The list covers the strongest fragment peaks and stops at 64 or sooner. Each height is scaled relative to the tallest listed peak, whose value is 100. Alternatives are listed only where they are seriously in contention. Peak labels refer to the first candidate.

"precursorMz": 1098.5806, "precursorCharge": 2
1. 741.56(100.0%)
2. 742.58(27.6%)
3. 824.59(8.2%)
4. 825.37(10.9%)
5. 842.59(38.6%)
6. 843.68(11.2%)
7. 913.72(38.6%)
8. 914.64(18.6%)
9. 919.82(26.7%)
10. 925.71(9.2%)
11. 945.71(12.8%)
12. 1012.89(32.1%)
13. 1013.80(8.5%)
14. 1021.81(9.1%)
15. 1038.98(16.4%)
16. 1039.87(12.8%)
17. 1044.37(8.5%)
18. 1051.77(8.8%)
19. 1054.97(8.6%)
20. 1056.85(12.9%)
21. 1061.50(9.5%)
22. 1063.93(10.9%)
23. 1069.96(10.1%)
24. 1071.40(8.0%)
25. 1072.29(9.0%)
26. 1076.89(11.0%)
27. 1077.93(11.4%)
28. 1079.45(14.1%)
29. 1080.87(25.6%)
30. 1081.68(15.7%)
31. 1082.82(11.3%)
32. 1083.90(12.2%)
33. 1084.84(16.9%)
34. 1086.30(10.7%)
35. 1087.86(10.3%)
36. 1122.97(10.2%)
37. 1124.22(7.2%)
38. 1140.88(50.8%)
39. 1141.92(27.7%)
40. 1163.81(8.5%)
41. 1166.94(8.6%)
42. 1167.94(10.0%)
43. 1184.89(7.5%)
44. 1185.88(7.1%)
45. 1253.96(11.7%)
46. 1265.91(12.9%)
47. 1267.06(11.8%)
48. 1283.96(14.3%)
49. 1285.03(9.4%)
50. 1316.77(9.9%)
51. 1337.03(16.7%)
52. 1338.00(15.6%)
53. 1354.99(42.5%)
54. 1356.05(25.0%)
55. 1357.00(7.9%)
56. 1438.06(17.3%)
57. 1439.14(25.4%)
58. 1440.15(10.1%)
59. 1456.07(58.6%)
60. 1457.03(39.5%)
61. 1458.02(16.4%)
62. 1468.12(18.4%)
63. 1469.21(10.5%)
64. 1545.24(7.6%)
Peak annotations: y7 (741.56), y9 +AT (913.72), y10 +V (1012.89), y11 +A (1083.90), y12 +G (1140.88), y13 +L (1253.96), y14 +T (1354.99), y15 +I (1468.12), b10 (1056.85), b12 +GA (1184.89), b13 +V (1283.96), b15 +AT (1456.07), b9-H2O (925.71), b12-H2O (1166.94), b13-H2O (1265.91), b15-H2O (1438.06), b8-H2O or y8-H2O (824.59), y8 or b8 (842.59), b14-H2O or y14-H2O (1337.03), y7 isotope (742.58), y9 isotope (914.64), y10 isotope (1013.80), y12 isotope (1141.92), b12 isotope (1185.88), b13-H2O isotope (1267.06), b13 isotope (1285.03), y14 isotope (1356.05), b15 isotope (1457.03), y15 isotope (1469.21)
Leading candidate: SINNSNVITLGAVATPPAEAEK 0.90
Mods: none | Molecular formula: C94H158N26O34 | Matched intensity: 62% | Bonds covered: 8 of 21 | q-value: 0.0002

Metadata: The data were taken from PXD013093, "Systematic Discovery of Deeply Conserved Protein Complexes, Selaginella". The biological material was derived from Selaginella moellendorffii. Sample conditions: run type: fraction series; material: green tissue; extract: native protein extract, size exclusion chromatography; fraction: SEC fraction 23. Digested with trypsin. Recorded on Orbitrap Fusion Lumos. Fragment tolerance: 0.5 m/z.